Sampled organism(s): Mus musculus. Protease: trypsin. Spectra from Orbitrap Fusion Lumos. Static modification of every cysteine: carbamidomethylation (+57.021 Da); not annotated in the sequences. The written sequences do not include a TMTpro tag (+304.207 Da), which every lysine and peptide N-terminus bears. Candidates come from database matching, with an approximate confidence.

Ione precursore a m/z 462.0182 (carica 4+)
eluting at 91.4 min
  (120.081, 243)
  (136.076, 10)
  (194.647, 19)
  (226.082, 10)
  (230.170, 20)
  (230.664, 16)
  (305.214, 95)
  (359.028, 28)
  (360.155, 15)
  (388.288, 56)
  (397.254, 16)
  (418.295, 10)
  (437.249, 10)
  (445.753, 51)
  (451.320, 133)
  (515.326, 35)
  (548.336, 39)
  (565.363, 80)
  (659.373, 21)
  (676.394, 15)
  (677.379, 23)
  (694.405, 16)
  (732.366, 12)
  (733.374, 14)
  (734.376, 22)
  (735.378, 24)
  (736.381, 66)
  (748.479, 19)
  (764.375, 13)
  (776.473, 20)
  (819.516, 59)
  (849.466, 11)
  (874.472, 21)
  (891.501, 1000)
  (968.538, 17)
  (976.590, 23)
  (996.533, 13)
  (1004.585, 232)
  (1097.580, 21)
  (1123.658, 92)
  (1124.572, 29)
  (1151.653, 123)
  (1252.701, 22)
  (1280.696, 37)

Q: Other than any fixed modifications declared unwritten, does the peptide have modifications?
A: No, none.

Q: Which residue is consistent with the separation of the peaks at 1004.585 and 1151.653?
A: A gap of 147.068 fits phenylalanine (F), residue mass 147.068.

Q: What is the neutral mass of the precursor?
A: That works out to 1844.044 Da: (m/z − 1.00728) × 4.

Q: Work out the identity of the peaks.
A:
b5: 891.501
Imm-F: 120.081
b6: 1004.585
y1: 451.320
b7: 1151.653
whole tag: 305.214
a7: 1123.658
y2: 565.363
y2-NH3: 548.336
b8: 1280.696
b2-NH3: 515.326
a6: 976.590
y3-NH3: 677.379
a8: 1252.701
b5-NH3: 874.472
b4: 776.473
a4: 748.479
y3: 694.405
internal PFD: 360.155
y3-H2O: 676.394
b5-H2O^2: 437.249

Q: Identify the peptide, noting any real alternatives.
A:
1. RAPFDLFENK, 99%

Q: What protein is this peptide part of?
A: Heat shock protein HSP 90-beta (Hsp90ab1, P11499), residues 338 to 347.

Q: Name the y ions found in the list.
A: y1, y2 and y3.

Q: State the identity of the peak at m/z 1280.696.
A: The m/z 1280.696 peak is b8, meaning the first 8 residues (RAPFDLFE), charge 1+.

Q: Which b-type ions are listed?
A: b4, b5, b6, b7 and b8.